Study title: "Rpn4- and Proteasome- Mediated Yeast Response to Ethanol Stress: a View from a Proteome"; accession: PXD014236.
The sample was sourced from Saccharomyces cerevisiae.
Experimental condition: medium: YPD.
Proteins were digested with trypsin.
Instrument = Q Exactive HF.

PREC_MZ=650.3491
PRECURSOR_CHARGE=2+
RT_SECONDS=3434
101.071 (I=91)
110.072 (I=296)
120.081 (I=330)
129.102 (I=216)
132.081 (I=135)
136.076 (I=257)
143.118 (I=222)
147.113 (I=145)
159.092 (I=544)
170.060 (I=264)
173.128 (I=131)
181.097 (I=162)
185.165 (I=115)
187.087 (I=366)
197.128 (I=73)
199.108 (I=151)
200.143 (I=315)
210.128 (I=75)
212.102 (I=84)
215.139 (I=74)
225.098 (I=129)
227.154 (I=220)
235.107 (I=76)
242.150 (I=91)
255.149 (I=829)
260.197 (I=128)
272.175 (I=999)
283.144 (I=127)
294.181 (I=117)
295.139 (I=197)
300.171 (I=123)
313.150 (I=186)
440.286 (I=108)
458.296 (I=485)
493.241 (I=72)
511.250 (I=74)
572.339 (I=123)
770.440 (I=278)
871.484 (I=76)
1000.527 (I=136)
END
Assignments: 147.113 -> y_1 +K, 260.197 -> y_2 +L, 458.296 -> y_4 +PT, 572.339 -> y_5 +N, 770.440 -> y_7 +PT, 871.484 -> y_8 +T, 1000.527 -> y_9 +E, 300.171 -> b_2 +WI, 129.102 -> y_1-H2O, 440.286 -> y_4-H2O, 272.175 -> a_2, 295.139 -> internal PTN-H2O, 313.150 -> internal PTN, 511.250 -> internal PTNPT, 159.092 -> W immonium
What it could be: {"WIETPTNPTLK": 0.99}
Modified residues: none | Precursor mass error: -2.6 ppm | Explained intensity: 44% | Cleavages seen: 7 of 10 | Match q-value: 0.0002 | Source protein: Cystathionine gamma-lyase (CYS3, P31373) | Protein positions: 144-154 | Observed mass: 1298.684 Da